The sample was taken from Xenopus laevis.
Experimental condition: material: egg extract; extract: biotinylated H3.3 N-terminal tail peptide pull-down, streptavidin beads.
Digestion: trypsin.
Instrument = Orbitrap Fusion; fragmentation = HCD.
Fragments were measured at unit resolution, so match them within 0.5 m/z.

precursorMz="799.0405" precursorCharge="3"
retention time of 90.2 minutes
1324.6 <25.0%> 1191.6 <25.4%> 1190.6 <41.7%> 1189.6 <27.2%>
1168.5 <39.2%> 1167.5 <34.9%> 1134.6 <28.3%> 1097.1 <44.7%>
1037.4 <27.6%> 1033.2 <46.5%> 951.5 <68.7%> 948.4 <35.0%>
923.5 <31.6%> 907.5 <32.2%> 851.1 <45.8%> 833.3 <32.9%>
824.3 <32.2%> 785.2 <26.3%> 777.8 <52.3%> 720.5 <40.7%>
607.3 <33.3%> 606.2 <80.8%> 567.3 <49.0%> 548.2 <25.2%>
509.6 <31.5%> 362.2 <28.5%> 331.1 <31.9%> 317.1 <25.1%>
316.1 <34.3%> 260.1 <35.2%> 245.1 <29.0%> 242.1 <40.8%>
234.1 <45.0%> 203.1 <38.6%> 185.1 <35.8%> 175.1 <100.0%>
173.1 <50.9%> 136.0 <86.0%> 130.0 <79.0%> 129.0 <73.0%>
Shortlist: {"TTGAYSIDFDNFDDINPFKSK": 0.99}
PTMs: none | Molecular formula: C108H155N25O37 | Backbone bonds with an ion: 11 of 20 | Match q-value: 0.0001 | Order taken from the database: S6-I7, D8-D10, N11-D13, I15-N16, P17-F18, S20-K21
Marked peaks: a2 = 175.1 | imm(Y) = 136.0 | y5 = 606.2 | y1-H2O = 129.0 | y16^2 = 951.5 | y17^2 = 1033.2 | y14^2 = 851.1 | y2 = 234.1 | y19^2 = 1097.1 | y6 or y12^2 = 720.5 | b2 = 203.1 | b3 = 260.1 | y8 = 948.4 | y5+i = 607.3 | y7 = 833.3 | b4 = 331.1 | y3 = 362.2 | y13-H2O^2 or y13-NH3^2 = 785.2 | y11 = 1324.6